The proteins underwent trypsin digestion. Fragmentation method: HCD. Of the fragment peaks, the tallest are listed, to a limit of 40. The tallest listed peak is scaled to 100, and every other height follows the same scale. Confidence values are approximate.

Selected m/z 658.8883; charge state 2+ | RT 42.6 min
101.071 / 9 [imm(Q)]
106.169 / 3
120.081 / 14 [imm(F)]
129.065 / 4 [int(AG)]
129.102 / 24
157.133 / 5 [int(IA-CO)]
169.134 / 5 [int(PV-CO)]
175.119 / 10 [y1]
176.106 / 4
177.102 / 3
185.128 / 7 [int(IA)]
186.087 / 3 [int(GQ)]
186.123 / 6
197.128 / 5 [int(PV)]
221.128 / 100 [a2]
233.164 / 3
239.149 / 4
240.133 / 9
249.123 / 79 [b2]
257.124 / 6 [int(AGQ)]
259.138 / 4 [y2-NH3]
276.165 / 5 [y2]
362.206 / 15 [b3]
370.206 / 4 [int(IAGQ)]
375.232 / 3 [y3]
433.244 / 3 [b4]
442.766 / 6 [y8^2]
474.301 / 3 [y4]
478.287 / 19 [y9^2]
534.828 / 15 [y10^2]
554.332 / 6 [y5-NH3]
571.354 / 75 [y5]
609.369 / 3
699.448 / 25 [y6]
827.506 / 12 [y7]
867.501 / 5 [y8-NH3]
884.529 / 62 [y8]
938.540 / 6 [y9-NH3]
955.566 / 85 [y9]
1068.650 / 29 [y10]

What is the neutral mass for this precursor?
1315.762 Da = 2 × (m/z − 1.00728).

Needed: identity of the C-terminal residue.
Arginine, R.

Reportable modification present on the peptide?
No, nothing to report.

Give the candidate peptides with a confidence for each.
TFIAGQKPVVTR
Reliability: high

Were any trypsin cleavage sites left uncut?
No missed sites.

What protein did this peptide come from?
Large ribosomal subunit protein uL5 (rplE, P12877), residues 58 to 69.

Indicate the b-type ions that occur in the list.
b2, b3 and b4.